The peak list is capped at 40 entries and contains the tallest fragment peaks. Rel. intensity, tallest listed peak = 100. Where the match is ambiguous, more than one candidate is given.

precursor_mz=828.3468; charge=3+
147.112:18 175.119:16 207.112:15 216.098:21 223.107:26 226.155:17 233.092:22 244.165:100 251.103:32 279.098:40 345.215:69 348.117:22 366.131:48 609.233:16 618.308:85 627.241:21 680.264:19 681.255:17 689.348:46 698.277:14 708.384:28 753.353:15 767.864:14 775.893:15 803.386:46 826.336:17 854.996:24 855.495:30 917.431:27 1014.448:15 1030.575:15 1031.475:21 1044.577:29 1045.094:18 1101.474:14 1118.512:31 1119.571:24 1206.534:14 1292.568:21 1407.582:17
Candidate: YDSFNAQSYDSSSNNNASE[+57.0215]TPK
Probability correct: 0.75
Precursor neutral mass: 2482.019 Da
What each peak is:
147.112 18 y1
175.119 16 n/a
207.112 15 n/a
216.098 21 int. QS
223.107 26 n/a
226.155 17 y2-H2O
233.092 22 n/a
244.165 100 y2
251.103 32 a2
279.098 40 b2
345.215 69 y3
348.117 22 b3-H2O
366.131 48 b3
609.233 16 b5-H2O
618.308 85 y5
627.241 21 b5
680.264 19 b6-H2O
681.255 17 b6-NH3
689.348 46 y6
698.277 14 b6
708.384 28 n/a
753.353 15 n/a
767.864 14 n/a
775.893 15 n/a
803.386 46 y7
826.336 17 b7
854.996 24 n/a
855.495 30 n/a
917.431 27 y8
1014.448 15 y9-NH3
1030.575 15 n/a
1031.475 21 y9
1044.577 29 n/a
1045.094 18 n/a
1101.474 14 y10-NH3
1118.512 31 y10
1119.571 24 n/a
1206.534 14 n/a
1292.568 21 y12
1407.582 17 n/a

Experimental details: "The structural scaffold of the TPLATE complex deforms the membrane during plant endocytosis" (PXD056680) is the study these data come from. Source species: Arabidopsis thaliana. The digest was prepared with trypsin.